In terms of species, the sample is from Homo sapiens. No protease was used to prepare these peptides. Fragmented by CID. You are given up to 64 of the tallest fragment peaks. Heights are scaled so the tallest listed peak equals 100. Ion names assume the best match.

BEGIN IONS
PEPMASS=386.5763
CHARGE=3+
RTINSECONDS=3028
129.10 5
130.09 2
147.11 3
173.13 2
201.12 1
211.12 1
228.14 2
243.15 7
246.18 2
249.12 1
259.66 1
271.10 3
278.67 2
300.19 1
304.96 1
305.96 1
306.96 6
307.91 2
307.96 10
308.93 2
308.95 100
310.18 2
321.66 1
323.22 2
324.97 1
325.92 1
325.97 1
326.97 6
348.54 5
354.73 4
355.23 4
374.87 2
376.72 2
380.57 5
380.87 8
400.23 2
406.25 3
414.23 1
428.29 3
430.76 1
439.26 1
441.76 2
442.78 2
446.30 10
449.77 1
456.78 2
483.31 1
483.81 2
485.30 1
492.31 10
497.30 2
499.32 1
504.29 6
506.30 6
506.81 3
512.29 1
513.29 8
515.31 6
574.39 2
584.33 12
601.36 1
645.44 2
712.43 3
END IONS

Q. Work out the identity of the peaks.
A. 147.11 [y1], 246.18 [y2], 446.30 [y4], 574.39 [y5], 645.44 [y6], 323.22 [y6^2+], 228.14 [b2], 414.23 [b3], 513.29 [b4], 584.33 [b5], 712.43 [b6], 400.23 [b7^2+], 456.78 [b8^2+], 129.10 [y1-H2O], 130.09 [y1-NH3], 428.29 [y4-H2O], 211.12 [b2-NH3], 497.30 [b9-H2O^2+], 485.30 [a4], 380.57 [prec-H2O^3+], 300.19 [SLV internal]

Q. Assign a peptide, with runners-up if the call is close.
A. ARWVAKSLVK
Confidence: 0.99